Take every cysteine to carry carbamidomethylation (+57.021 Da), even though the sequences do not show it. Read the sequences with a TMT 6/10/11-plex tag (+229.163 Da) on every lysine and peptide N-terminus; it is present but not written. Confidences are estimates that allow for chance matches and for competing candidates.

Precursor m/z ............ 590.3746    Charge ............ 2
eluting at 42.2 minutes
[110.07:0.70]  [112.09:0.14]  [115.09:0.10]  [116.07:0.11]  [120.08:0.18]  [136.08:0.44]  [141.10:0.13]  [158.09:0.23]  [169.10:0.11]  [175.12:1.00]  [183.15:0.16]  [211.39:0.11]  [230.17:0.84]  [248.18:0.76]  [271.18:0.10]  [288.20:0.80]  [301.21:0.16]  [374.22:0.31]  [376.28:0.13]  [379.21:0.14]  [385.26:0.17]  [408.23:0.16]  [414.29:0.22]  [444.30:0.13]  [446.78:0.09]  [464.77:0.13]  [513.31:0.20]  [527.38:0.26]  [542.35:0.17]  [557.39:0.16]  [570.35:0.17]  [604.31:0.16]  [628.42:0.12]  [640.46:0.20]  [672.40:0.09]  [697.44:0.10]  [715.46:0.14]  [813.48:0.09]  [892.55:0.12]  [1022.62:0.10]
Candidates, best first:
1) ALLLHDLR, high
Modifications: only the fixed ones
Calculated mass: 1178.7338 Da
Precursor error: +0.7 ppm
Cleavages seen: 6 of 7
Species: Synechococcus elongatus
Matched peaks: 110.07 is immonium H, 112.09 is immonium R-NH3, 158.09 is y1-NH3, 175.12 is y1, 230.17 is tag ion, 271.18 is y2-NH3, 288.20 is y2, 301.21 is b1, 414.29 is b2, 446.78 is b6^2, 527.38 is b3, 640.46 is b4, 892.55 is b6

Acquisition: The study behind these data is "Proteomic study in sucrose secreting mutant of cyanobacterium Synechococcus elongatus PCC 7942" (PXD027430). The sample was obtained from Synechococcus elongatus PCC 7942 = FACHB-805. The sample: strain: PCC 7942. Peptides were produced with trypsin as the protease. Spectra from Q Exactive HF.